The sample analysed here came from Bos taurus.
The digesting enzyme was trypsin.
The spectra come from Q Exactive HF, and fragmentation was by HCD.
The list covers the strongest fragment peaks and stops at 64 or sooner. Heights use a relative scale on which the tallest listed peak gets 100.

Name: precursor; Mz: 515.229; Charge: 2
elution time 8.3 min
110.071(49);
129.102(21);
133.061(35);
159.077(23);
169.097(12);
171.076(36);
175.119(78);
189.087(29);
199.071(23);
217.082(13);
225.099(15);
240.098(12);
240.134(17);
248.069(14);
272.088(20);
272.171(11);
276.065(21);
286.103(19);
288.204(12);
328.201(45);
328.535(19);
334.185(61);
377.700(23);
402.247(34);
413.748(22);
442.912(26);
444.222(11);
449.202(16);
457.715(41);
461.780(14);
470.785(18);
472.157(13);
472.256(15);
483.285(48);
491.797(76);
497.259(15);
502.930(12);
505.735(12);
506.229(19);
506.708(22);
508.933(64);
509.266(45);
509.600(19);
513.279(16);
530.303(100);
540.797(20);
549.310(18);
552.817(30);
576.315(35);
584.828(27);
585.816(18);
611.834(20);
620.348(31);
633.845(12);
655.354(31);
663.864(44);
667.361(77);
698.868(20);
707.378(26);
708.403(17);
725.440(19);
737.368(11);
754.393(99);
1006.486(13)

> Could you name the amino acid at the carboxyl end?
Residue: arginine (R).

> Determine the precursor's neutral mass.
First m/z − 1.00728, then × 2: 1028.443 Da.

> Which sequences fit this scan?
HSDC[Carbamidomethyl]AGVGAR
Assignment confidence: 0.98

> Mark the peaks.
175.119: y1+ | 402.247: y4+ | 530.303: y6+ | 225.099: b2+ | 286.103: b5++ | 513.279: y6-NH3+ | 506.229: parent-H2O++ | 506.708: parent-NH3++ | 110.071: immonium H

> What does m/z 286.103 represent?
The ion observed at m/z 286.103 is b5++. It represents the first 5 residues (HSDCA), charge 2+.

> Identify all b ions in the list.
b2 and b5.

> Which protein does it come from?
Multiple epidermal growth factor-like domains protein 8 (MEGF8, E1BPS6), residues 2202 to 2211.

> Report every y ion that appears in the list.
y1, y4 and y6.